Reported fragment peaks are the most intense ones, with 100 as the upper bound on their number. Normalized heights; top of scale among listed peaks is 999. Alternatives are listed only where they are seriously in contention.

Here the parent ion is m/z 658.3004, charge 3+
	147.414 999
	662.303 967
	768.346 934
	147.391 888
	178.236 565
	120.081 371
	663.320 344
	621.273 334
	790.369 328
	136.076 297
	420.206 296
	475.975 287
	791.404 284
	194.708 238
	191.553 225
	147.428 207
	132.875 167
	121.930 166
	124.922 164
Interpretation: (+42.01)-AGQGHQFPGNFQGNAGGMR (90%)
Mods: acetylation on the N-terminus | Explained intensity: 40% | Bonds covered: 5 of 18 | Protein: Mediator of RNA polymerase II transcription subunit 30 (LOC113497032, A0A7E5VVA4) | Position in protein: 2-20 | Protein's organism: Trichoplusia ni | Precursor neutral mass: 1971.879 Da
Marked peaks: {"420.206": "y4", "662.303": "y7", "790.369": "y8", "621.273": "b6", "768.346": "b7", "120.081": "imm. F"}

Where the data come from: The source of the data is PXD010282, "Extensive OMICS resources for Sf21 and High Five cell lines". The study's record names Spodoptera frugiperda and Trichoplusia ni. The sample: strain: High Five; material: cells; extract: tryptic peptides, high pH reversed-phase prefractionated; method: MaxQuant Andromeda peak list, HCD FTMS. Protease used: trypsin. Multiply charged fragments may be listed at their singly charged m/z, since the data were charge-deconvoluted.